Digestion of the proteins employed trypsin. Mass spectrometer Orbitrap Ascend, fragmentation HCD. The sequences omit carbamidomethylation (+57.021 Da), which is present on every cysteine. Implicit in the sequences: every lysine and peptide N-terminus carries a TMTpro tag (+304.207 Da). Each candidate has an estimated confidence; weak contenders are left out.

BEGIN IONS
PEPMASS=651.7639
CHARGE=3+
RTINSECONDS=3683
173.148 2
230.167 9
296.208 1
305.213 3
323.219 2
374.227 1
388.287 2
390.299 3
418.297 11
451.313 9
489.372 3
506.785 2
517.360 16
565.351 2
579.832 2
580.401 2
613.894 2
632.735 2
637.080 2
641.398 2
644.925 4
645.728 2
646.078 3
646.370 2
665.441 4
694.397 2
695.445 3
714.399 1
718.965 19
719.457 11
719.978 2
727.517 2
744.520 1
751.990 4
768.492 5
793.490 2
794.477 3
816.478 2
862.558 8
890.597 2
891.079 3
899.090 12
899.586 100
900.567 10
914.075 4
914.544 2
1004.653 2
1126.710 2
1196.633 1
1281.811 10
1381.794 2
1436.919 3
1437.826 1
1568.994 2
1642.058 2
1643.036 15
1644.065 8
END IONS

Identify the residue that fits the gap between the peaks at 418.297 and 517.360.
A difference of 99.063 is observed; it matches valine (V), residue mass 99.068.

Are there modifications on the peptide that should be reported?
Modifications to report: none.

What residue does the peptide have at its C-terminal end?
Lysine [K].

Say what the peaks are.
305.213 whole tag, 390.299 a1, 418.297 b1, 451.313 y1, 489.372 a2, 517.360 b2, 580.401 b5++, 613.894 y5++, 644.925 b6++, 646.078 p-NH3+++, 665.441 y3, 695.445 b7++, 718.965 y7++, 727.517 b4, 751.990 b8++, 768.492 y8++, 794.477 y4, 1436.919 y7

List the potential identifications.
* LVPLKETIK - 0.99

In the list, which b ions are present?
b1, b2, b4, b5, b6, b7 and b8.

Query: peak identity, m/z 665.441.
m/z 665.441 is labelled y3, which refers to the last 3 residues (TIK), charge 1+.